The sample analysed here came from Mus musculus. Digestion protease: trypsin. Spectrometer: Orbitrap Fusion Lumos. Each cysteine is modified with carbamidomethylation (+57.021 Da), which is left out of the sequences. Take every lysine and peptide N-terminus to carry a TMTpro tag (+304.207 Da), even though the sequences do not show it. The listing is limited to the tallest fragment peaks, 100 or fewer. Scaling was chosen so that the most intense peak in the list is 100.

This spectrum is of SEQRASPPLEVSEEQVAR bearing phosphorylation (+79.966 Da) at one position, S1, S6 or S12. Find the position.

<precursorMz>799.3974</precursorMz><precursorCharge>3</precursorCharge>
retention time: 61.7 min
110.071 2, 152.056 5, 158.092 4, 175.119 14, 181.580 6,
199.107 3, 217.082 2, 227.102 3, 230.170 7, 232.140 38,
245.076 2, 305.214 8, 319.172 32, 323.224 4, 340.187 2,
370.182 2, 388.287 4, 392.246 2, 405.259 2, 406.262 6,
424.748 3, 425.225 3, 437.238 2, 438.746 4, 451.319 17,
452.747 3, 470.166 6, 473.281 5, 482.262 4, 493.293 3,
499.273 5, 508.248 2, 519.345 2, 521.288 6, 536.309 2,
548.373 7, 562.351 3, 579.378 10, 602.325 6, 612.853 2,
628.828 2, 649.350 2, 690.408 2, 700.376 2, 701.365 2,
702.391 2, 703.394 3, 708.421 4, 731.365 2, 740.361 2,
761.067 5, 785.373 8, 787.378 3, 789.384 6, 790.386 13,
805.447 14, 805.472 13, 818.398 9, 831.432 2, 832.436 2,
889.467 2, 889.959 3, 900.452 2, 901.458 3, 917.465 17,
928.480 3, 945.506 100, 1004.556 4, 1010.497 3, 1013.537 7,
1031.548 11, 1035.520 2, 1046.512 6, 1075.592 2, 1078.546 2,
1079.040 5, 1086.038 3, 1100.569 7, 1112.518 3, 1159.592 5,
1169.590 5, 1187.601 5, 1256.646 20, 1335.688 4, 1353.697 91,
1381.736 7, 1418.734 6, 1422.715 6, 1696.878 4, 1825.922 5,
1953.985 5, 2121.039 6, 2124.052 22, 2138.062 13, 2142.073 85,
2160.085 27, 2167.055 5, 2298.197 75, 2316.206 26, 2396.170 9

Evidence: b5++ at 438.746, b2+ at 521.288 and b4+ at 805.447. Fits S6. Does not fit S1. S6, not S12, is consistent with y8+ at 917.465, y11+ at 1256.646 and y12+ at 1353.697. The peptide is SEQRAS[+79.9663]PPLEVSEEQVAR, with the modification on S6.

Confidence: firm, 99%
Matched peaks:
ion	m/z
b6-H3PO4+	945.506
y12+	1353.697
y11+	1256.646
y8+	917.465
b4+	805.447
y1+	175.119
p+	2396.170
y7+	818.398
tag ion	305.214
b10-H3PO4+	1381.736
y9+	1046.512
y13-H3PO4+	1422.715
y5+	602.325
b2+	521.288
y4+	473.281
y10+	1159.592
b14-H3PO4+	1825.922
b15-H3PO4+	1953.985
b13-H3PO4+	1696.878
y1-NH3+	158.092
y12-H2O+	1335.688
b5++	438.746
a2+	493.293
b1+	392.246
b10++	740.361
int. PPLE	437.238
b3+	649.350
y16-H3PO4++	889.467
int. PLE	340.187
y11++	628.828
int. PPLEV	536.309
y6+	731.365